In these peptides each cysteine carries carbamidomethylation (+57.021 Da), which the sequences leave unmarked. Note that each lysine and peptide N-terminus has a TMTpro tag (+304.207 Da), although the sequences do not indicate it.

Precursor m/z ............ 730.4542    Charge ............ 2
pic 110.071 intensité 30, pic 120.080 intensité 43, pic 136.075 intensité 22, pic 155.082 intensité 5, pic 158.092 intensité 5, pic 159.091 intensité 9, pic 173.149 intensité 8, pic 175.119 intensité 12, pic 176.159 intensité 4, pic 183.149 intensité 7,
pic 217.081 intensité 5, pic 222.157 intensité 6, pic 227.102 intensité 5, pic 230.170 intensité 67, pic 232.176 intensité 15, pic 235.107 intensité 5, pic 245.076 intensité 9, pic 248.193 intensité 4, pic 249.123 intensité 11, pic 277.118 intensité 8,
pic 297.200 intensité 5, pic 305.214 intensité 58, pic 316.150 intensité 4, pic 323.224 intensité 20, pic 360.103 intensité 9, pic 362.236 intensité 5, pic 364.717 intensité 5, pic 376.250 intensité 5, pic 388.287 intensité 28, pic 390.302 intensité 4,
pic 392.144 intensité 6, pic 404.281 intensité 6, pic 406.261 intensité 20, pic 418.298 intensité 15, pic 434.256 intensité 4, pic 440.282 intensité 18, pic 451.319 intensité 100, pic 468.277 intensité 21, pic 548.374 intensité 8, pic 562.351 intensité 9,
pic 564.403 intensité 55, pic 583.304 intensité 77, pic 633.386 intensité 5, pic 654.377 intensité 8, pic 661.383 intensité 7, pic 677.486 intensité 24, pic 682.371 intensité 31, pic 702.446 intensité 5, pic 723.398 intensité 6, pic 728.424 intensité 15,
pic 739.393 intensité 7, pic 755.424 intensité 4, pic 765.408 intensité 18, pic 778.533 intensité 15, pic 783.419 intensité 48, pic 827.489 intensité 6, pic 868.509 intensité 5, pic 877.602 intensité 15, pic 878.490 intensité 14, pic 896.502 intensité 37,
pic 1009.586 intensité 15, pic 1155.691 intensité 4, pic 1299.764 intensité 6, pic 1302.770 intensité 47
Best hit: YDVTLLK
Chance of being right: 99%
Calculated mass: 1458.8943 Da; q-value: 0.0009; Protein match: UDP-glucose:glycoprotein glucosyltransferase 1 (Uggt2, E9Q4X2); Precursor neutral mass: 1458.894 Da
Labelled peaks: 451.319 is y1, 583.304 is b2, 305.214 is tag ion, 564.403 is y2, 783.419 is b4, 896.502 is b5, 682.371 is b3, 677.486 is y3, 136.075 is imm(Y), 468.277 is b1, 765.408 is b4-H2O, 440.282 is a1, 778.533 is y4, 1009.586 is b6, 877.602 is y5, 878.490 is b5-H2O, 654.377 is a3, 868.509 is a5, 755.424 is a4, 316.150 is internal DVT

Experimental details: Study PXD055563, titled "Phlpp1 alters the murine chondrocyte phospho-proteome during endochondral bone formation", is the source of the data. This sample is of Mus musculus origin. Sample details: material: chondrocytes; extract: total protein (unenriched); fraction: 12. The protease here was trypsin. The mass spectrometer used for acquisition was Orbitrap Fusion Lumos.